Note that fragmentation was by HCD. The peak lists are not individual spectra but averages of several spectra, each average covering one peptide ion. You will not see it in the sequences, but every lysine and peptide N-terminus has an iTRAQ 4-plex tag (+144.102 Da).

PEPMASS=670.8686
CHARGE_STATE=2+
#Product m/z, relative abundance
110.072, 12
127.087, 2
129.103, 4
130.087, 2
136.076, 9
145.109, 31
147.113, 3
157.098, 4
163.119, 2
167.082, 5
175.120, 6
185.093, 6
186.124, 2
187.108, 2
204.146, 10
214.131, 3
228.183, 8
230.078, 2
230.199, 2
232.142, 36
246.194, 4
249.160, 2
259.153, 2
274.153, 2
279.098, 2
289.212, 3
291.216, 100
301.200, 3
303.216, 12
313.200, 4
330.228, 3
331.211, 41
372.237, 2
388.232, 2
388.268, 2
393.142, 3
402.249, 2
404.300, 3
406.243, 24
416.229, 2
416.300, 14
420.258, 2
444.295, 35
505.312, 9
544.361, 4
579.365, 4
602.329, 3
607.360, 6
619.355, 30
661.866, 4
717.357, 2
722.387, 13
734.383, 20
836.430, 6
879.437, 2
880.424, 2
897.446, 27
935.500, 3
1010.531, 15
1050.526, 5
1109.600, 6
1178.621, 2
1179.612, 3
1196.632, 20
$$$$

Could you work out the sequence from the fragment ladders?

For precursor m/z 670.8686 and charge 2+: neutral mass 1339.723 Da.

For the y series, read from the C-terminus and start from water plus a proton (19.018):
y1 291.216: +272.198 = K(+144.10)
y2 406.243: +115.027 = D
y3 505.312: +99.069 = V
y4 619.355: +114.043 = N
y5 734.383: +115.028 = D
y6 897.446: +163.063 = Y
y7 1010.531: +113.085 = L/I
y8 1109.600: +99.069 = V
From the final y ion to the full peptide (MH+): 231.13 = S with the terminal +144.10

b ladder, starting at 1.007 for a proton, read from the N-terminus:
b1 232.142: +231.135 = S with the terminal +144.10
b2 331.211: +99.069 = V
b3 444.295: +113.084 = L/I
b4 607.360: +163.065 = Y
b5 722.387: +115.027 = D
b6 836.430: +114.043 = N
b7 935.500: +99.070 = V
b8 1050.526: +115.026 = D
MH+ - H2O - last b ion: 272.19 = K(+144.10)

Peptide matched to the spectrum: SVLYDNVDK, computed mass 1339.723 Da. The ladders do not distinguish L from I.

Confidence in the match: 99%
Fragment assignments:
mz,ion
136.076,imm Y
145.109,intact tag
204.146,a1+
230.078,internal-DN
232.142,b1+
279.098,internal-YD
291.216,y1+
303.216,a2+
313.200,b2-H2O+
331.211,b2+
388.232,y2-H2O+
393.142,internal-YDN
406.243,y2+
416.300,a3+
444.295,b3+
505.312,y3+
579.365,a4+
602.329,y4-NH3+
607.360,b4+
619.355,y4+
661.866,p-H2O++
717.357,y5-NH3+
722.387,b5+
734.383,y5+
836.430,b6+
879.437,y6-H2O+
880.424,y6-NH3+
897.446,y6+
935.500,b7+
1010.531,y7+
1050.526,b8+
1109.600,y8+